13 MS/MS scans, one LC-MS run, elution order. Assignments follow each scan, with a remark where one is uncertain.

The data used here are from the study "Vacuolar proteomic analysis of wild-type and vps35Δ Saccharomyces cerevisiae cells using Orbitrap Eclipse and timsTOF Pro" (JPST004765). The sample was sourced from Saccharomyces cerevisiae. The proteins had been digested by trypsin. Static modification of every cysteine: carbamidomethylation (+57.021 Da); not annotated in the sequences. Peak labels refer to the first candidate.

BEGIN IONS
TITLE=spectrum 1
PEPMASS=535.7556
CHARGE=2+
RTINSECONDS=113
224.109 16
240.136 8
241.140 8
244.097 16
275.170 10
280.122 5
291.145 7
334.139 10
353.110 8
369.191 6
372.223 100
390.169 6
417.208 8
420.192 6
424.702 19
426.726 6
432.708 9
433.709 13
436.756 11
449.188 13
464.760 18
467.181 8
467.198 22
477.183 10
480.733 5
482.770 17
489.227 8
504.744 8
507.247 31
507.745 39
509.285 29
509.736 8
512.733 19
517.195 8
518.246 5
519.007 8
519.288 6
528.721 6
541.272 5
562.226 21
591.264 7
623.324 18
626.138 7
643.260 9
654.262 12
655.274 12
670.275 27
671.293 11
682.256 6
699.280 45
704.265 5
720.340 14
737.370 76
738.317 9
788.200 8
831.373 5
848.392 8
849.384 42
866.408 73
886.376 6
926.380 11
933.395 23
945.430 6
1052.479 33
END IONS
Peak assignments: nothing assigned
Peptide matches: no confident match

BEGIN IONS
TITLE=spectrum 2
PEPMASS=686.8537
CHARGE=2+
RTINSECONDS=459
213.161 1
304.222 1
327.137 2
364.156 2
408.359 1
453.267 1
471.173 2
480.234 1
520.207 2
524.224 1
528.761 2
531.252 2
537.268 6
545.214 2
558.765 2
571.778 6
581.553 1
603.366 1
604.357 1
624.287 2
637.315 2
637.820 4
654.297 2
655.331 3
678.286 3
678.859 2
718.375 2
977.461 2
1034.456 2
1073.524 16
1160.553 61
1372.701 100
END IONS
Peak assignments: 603.366 = y5 | 718.375 = y6 | 1073.524 = y9 | 537.268 = y9(2+) | 1160.553 = y10 | 637.315 = y11(2+) | 213.161 = b2 | 655.331 = b6 | 480.234 = y8-NH3(2+) | 528.761 = y9-NH3(2+) | 571.778 = y10-H2O(2+) | 1372.701 = parent | 471.173 = internal PEED | 637.820 = y11(2+)+i
Peptide matches:
#1 VISPEEDAQTRK | strong
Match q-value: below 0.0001

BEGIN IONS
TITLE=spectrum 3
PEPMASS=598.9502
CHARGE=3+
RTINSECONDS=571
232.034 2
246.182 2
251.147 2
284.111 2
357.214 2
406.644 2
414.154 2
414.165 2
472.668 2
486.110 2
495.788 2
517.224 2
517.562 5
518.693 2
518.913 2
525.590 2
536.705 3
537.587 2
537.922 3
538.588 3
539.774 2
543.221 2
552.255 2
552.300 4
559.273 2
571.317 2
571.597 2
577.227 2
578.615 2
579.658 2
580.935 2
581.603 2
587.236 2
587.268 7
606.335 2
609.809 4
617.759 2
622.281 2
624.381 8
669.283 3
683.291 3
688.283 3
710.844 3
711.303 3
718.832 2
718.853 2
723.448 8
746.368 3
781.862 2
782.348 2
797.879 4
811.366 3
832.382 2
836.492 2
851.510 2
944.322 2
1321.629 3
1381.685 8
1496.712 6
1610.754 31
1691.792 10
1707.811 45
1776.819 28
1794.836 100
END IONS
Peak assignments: 246.182 = y2 | 624.381 = y5 | 723.448 = y6 | 851.510 = y7 | 552.300 = y9(2+) | 609.809 = y10(2+) | 1381.685 = y11 | 1496.712 = y12 | 1610.754 = y13 | 537.587 = y13(3+) | 1707.811 = y14 | 414.165 = b4 | 577.227 = b5 | 944.322 = b8 | 472.668 = b8(2+) | 536.705 = b9(2+) | 711.303 = b12(2+) | 357.214 = y3-NH3 | 1794.836 = parent | 537.922 = y13(3+)+i
Peptide matches:
#1 SPNDYDDHQVLHQVK | very strong
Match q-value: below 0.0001

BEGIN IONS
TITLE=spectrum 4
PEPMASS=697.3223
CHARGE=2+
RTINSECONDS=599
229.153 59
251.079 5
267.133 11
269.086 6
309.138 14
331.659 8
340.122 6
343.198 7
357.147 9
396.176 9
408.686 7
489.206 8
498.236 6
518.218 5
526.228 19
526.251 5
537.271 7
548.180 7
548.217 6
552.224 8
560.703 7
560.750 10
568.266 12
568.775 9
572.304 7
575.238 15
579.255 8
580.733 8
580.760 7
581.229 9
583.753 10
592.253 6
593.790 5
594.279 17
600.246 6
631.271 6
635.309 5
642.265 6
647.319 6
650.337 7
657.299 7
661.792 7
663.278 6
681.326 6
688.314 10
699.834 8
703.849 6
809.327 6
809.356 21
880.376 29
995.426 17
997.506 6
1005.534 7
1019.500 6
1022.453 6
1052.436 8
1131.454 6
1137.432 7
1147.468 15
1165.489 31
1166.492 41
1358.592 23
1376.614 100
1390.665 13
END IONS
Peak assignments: nothing assigned
Peptide matches: no peptide assigned

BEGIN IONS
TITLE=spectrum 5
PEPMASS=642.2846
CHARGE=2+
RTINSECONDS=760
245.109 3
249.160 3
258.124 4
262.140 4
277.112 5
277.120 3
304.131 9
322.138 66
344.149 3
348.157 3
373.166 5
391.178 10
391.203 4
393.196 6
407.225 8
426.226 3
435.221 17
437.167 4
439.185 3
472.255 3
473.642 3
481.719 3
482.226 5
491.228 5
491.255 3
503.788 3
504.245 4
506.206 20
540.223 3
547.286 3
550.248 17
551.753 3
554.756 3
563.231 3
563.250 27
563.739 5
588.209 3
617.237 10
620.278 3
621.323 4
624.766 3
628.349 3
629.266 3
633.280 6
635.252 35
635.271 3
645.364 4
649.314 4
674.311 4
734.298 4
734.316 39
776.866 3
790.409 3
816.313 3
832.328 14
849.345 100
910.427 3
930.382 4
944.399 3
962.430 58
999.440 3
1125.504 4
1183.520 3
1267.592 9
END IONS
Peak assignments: nothing assigned
Peptide matches: no peptide assigned

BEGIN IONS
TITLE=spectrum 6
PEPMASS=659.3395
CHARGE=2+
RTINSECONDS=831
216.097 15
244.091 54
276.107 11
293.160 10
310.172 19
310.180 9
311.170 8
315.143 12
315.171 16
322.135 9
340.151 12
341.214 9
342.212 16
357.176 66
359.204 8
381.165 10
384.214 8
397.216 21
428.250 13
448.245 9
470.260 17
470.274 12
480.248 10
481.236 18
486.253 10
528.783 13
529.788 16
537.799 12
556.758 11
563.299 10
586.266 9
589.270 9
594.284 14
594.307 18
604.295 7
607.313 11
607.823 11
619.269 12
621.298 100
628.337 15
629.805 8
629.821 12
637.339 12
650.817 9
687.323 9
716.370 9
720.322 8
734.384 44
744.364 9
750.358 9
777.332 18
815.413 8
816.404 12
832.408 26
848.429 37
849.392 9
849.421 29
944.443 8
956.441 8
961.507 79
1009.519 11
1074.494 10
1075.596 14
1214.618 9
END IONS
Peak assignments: 621.298 = y5 | 734.384 = y6 | 848.429 = y7 | 961.507 = y8 | 537.799 = y9(2+) | 244.091 = b2 | 357.176 = b3 | 470.260 = b4 | 716.370 = y6-H2O | 340.151 = b3-NH3 | 216.097 = a2 | 428.250 = internal INLS
Peptide matches:
#1 NELINLSSHYK | very strong
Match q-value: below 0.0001

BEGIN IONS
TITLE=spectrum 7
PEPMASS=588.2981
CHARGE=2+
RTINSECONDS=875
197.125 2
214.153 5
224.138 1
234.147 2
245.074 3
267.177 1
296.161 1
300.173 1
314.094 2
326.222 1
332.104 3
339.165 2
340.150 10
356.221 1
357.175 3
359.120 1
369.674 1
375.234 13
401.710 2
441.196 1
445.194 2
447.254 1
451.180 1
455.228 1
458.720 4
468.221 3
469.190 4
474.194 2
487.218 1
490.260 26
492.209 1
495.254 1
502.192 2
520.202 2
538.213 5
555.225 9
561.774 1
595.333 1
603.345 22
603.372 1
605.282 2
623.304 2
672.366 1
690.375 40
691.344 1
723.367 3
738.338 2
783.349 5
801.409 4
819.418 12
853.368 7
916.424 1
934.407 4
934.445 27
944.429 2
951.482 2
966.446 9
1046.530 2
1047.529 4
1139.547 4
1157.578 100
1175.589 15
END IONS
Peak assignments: 375.234 = y3 | 490.260 = y4 | 603.345 = y5 | 690.375 = y6 | 819.418 = y7 | 934.445 = y8 | 1047.529 = y9 | 357.175 = b3 | 672.366 = y6-H2O | 801.409 = y7-H2O | 458.720 = y8-H2O(2+) | 224.138 = b2-H2O | 339.165 = b3-H2O | 340.150 = b3-NH3 | 469.190 = b4-NH3 | 783.349 = b7-H2O | 214.153 = a2 | 1175.589 = parent | 245.074 = internal DE | 445.194 = internal LDES
Peptide matches:
#1 QLDESLDSLR | very strong
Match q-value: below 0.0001

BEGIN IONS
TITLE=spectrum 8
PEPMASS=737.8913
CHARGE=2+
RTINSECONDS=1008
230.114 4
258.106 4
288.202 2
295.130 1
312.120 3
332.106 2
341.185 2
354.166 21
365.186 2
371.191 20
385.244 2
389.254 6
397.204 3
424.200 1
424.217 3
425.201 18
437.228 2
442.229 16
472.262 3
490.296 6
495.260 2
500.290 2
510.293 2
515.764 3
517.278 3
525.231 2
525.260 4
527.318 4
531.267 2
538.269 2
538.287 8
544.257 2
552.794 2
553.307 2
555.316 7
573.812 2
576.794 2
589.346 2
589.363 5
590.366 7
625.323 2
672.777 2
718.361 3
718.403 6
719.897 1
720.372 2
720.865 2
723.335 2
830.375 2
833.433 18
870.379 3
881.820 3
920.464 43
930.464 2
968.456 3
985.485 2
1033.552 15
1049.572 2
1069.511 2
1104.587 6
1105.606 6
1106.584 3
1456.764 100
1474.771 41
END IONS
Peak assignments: 288.202 = y2 | 389.254 = y3 | 490.296 = y4 | 589.363 = y5 | 718.403 = y6 | 833.433 = y7 | 920.464 = y8 | 1033.552 = y9 | 517.278 = y9(2+) | 1104.587 = y10 | 552.794 = y10(2+) | 258.106 = b2 | 371.191 = b3 | 442.229 = b4 | 555.316 = b5 | 985.485 = b9 | 354.166 = b3-NH3 | 424.217 = b4-H2O | 425.201 = b4-NH3 | 538.287 = b5-NH3 | 625.323 = b6-NH3 | 968.456 = b9-NH3 | 1069.511 = b10-NH3 | 230.114 = a2 | 527.318 = a5 | 1474.771 = parent | 332.106 = internal SDE | 385.244 = internal LALS
Peptide matches:
#1 QELALSDEVTTIR | very strong
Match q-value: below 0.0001

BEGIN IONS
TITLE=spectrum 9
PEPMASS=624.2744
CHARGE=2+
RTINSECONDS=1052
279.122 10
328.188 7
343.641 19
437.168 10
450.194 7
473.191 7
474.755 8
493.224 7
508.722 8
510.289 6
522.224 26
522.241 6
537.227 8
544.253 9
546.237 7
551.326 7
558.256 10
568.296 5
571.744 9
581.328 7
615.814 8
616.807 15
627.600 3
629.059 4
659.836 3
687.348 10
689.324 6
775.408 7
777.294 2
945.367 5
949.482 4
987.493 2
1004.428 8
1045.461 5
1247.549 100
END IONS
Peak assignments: nothing assigned
Peptide matches: no peptide assigned

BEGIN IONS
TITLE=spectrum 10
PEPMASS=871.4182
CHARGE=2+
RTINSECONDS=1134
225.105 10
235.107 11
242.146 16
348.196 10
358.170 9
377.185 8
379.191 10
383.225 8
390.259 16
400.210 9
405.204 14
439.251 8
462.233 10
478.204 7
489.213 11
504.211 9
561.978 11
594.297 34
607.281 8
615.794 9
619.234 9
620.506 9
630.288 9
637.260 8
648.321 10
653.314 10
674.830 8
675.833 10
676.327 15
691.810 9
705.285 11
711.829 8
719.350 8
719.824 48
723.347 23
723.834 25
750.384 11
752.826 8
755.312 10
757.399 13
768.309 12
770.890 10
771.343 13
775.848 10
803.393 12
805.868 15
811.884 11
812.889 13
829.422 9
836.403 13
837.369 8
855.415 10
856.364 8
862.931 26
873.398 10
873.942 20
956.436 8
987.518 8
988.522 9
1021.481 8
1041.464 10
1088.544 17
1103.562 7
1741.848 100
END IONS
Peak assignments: nothing assigned
Peptide matches: none found

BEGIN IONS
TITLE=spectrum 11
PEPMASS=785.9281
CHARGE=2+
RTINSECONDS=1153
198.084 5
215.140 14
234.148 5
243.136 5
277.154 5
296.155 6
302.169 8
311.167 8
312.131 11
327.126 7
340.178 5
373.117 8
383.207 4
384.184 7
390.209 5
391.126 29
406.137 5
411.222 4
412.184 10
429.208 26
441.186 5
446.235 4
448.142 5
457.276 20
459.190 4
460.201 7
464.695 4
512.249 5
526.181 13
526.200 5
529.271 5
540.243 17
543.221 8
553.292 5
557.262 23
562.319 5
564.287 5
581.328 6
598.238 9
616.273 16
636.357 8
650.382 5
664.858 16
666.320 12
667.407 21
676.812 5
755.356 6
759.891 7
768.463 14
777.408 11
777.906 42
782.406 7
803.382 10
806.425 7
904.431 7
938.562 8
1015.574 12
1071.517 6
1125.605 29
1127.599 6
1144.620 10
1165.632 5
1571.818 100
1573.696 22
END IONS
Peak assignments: 457.276 = y4 | 667.407 = y6 | 768.463 = y7 | 938.562 = y9 | 664.858 = y12(2+) | 243.136 = b2 | 390.209 = b3 | 803.382 = b7 | 904.431 = b8 | 650.382 = y6-NH3 | 616.273 = b5-NH3 | 215.140 = a2 | 777.408 = parent-NH3(2+) | 311.167 = internal PVN
Peptide matches:
#1 ELFNEAVTPLPVNK | strong
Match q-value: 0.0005

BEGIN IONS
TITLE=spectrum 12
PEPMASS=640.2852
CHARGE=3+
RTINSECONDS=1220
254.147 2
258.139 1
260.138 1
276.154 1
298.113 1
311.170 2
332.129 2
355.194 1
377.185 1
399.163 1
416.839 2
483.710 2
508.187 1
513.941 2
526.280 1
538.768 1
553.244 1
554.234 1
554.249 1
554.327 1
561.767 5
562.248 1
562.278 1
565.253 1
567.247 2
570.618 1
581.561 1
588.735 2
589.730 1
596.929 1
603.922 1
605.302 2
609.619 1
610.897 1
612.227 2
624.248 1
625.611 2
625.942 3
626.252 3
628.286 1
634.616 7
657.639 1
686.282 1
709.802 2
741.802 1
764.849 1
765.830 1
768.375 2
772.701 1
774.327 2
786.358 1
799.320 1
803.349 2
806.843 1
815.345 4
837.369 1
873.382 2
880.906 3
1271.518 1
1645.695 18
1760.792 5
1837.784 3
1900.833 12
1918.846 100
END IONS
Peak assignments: 276.154 = y2 | 260.138 = y4(2+) | 626.252 = b5 | 764.849 = b13(2+) | 332.129 = b3-H2O | 634.616 = parent-NH3(3+) | 1918.846 = parent
Peptide matches:
#1 YDAEFETISESQKDEK | very weak

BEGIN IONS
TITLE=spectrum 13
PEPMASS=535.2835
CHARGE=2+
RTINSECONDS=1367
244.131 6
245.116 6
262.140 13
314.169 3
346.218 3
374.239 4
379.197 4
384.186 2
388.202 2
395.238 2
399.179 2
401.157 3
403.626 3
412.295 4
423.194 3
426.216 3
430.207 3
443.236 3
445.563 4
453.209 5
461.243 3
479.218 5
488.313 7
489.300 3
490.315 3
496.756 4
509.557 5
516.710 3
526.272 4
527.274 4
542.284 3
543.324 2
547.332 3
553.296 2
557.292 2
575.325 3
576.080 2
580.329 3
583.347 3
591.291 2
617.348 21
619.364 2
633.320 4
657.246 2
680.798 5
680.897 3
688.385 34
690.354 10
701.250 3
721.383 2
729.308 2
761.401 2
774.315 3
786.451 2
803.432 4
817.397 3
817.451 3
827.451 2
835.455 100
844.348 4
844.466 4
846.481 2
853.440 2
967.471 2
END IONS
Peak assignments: nothing assigned
Peptide matches: unassigned